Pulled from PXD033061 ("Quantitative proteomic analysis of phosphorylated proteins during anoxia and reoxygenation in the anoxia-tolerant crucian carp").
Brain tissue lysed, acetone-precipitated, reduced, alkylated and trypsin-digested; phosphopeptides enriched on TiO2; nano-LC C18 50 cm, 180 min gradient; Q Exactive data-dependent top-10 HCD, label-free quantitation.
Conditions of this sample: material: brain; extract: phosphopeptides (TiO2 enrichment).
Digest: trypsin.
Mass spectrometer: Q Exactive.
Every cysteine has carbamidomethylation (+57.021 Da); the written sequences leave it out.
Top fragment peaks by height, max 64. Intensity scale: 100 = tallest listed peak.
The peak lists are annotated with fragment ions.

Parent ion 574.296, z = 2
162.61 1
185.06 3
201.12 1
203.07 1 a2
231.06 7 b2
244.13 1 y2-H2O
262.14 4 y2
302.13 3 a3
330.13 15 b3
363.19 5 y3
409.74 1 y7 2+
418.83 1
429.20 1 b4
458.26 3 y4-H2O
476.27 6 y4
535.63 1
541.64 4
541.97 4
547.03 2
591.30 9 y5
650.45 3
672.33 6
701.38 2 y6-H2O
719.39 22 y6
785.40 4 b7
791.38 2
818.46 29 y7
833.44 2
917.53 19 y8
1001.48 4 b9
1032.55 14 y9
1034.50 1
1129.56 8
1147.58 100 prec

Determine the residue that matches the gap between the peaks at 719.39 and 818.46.
Observed 99.07, residue mass 99.07, matched to valine (V).

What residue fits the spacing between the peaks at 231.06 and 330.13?
The spacing comes out at 99.07. That corresponds to valine (V), residue mass 99.07.

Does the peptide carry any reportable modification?
The answer is no.

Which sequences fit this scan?
  DDVVKDLTDK - 0.99

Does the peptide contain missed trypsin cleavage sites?
Yes: after K5 (1 in all).

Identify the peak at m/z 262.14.
It is y2 at m/z 262.14: the last 2 residues (DK), charge 1+.

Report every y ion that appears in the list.
y2, y3, y4, y5, y6, y7, y8 and y9.